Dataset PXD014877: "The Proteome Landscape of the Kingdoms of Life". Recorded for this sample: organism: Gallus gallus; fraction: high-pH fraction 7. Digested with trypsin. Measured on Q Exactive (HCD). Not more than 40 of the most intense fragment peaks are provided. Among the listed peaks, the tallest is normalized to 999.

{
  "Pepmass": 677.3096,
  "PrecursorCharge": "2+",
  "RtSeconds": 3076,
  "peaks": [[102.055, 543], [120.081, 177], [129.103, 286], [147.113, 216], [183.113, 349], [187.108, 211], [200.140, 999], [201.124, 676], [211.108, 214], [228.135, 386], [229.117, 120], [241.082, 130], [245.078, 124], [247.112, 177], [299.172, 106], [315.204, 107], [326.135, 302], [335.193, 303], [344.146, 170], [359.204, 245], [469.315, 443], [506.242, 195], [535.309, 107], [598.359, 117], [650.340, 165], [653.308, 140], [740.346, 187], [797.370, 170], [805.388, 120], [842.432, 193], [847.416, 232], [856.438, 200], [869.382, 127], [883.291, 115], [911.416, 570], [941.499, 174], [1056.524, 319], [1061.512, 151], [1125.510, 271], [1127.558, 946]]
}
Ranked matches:
1. EVDVNM(ox)DTVSTK [0.90]
Molecular formula: C54H92N14O24S; Calculated mass: 1352.6130 Da; Bonds covered: 8 of 11; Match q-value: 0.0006; From protein: Retinoblastoma-associated protein (RB1, Q90600); Species: Gallus gallus; Order not fixed by the main ion series: E1-V2, T8-V9, S10-T11
Fragment matches:
147.113	y1
335.193	y3
535.309	y5
650.340	y6
797.370	y7
911.416	y8
1125.510	y10
229.117	b2
344.146	b3
129.103	y1-H2O
847.416	y8-CH4SO
1061.512	y10-CH4SO
211.108	b2-H2O
326.135	b3-H2O
102.055	a1
201.124	a2
Probably co-isolated: QHC(cam)TEEDEEESFM(ox)SPR, 3+, precursor 676.26. Ions: y3 359.204, y4 506.242, y5 653.308, y6 740.346, y7 869.382